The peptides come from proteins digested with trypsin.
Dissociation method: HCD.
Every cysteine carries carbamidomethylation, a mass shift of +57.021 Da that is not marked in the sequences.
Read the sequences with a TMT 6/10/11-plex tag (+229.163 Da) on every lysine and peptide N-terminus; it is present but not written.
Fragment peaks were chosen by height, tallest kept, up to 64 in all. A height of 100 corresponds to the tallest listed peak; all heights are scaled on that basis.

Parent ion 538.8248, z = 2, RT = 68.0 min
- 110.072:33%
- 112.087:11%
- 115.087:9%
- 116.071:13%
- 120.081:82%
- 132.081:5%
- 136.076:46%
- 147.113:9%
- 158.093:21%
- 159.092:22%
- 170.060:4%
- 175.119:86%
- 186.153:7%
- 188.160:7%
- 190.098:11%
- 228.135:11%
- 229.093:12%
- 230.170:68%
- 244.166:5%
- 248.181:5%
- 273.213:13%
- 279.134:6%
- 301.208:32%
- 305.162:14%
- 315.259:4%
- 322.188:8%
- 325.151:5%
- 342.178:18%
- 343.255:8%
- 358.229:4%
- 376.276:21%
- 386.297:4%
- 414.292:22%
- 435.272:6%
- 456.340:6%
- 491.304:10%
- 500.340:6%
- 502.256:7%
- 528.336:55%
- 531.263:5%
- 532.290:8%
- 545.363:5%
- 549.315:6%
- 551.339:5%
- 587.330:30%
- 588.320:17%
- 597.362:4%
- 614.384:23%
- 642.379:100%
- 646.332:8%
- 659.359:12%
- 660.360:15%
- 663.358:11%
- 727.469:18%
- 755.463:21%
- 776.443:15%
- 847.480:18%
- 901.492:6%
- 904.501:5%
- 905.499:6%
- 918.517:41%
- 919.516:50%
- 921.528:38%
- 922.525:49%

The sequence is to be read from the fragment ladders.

The precursor ion at m/z 538.8248 carries charge 2+, so its neutral mass is 1075.635 Da.

Start at 19.018 (water plus a proton) and follow the y series from the C-terminus:
y1 175.119: +156.101 = R
y2 322.188: +147.069 = F
y3 435.272: +113.084 = L/I
y4 549.315: +114.043 = N
y5 663.358: +114.043 = N
y6 776.443: +113.085 = L/I
Last y ion to whole peptide (MH+): 300.20 = A with the terminal +229.16

b series | from N-terminus | start H+ (1.007):
b1 301.208: +300.201 = A with the terminal +229.16
b2 414.292: +113.084 = L/I
b3 528.336: +114.044 = N
b4 642.379: +114.043 = N
b5 755.463: +113.084 = L/I
MH+ minus water minus the last b ion: 303.17 = tentatively F + R, order unknown

Match: ALNNLFR, calculated mass 1075.634 Da. The masses do not tell L from I, so that choice is not read from the ladders.

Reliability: near certain, 99%
Fragment matches:
112.087	R-NH3 immonium
120.081	F immonium
158.093	y_1-NH3
175.119	y_1
228.135	int LN
229.093	int NN
230.170	tag ion
273.213	a_1
301.208	b_1
305.162	y_2-NH3
322.188	y_2
342.178	int LNN
386.297	a_2
414.292	b_2
435.272	y_3
500.340	a_3
528.336	b_3
532.290	y_4-NH3
549.315	y_4
614.384	a_4
642.379	b_4
646.332	y_5-NH3
663.358	y_5
727.469	a_5
755.463	b_5
776.443	y_6